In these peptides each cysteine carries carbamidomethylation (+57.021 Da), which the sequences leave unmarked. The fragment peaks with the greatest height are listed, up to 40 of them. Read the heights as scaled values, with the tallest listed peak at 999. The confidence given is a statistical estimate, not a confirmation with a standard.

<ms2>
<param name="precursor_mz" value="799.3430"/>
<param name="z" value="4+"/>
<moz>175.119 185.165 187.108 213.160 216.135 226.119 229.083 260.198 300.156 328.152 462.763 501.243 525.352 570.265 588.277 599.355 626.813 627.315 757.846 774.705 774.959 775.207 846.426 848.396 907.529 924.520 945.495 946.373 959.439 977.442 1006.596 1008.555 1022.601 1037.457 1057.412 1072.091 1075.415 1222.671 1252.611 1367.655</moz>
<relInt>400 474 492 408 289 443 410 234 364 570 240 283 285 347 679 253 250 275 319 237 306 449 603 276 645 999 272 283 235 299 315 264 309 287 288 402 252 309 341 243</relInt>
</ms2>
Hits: unassigned

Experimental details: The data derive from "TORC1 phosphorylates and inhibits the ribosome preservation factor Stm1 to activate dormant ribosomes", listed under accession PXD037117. The study's record names Saccharomyces cerevisiae and Homo sapiens. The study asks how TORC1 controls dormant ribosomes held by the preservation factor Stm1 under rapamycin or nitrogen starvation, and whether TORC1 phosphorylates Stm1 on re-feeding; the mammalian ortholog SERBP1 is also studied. Measurements were performed with Orbitrap Fusion Lumos as the instrument.